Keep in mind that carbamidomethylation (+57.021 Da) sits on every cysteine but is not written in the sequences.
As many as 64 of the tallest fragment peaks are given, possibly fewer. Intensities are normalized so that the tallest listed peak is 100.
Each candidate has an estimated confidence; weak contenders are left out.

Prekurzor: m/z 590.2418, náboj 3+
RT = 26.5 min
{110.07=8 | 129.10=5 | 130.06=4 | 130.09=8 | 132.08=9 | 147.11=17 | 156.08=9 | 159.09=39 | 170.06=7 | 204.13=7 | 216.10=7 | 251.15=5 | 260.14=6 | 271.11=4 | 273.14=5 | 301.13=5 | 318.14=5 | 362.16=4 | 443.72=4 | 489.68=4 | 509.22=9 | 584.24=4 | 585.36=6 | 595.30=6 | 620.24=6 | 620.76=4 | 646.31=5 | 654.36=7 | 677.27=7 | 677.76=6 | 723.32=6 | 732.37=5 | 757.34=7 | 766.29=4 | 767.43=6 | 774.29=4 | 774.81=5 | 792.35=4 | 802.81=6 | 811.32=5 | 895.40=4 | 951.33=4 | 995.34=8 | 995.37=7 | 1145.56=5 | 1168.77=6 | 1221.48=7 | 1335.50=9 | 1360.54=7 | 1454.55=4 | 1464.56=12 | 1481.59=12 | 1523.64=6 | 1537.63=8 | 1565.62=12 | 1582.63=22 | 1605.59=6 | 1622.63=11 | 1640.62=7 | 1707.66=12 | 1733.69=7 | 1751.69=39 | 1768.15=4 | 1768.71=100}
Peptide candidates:
1. WTQNPSQDQGNSPSGK, carrying a potassium ion in place of a proton (+37.956 Da) at an undetermined site [0.90]
Neutral mass: 1767.704 Da
Peak assignments:
129.10	y1-H2O
130.09	y1-NH3
147.11	y1
159.09	W immonium
204.13	y2
260.14	a2
584.24	parent-H2O(3+)
620.24	y12(2+)
646.31	y7
677.27	y13(2+)
757.34	y8-NH3
995.37	b8
1221.48	y12-H2O
1464.56	y14-NH3
1481.59	y14
1565.62	b14
1582.63	y15
1605.59	b15-NH3
1622.63	b15

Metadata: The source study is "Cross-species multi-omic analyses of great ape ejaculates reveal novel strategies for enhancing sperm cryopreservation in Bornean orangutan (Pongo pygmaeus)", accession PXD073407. Species in the dataset: Pan troglodytes and Pongo pygmaeus. Conditions of this sample: material: seminal plasma. Proteins were cut into peptides with trypsin. Data were collected on Orbitrap Fusion.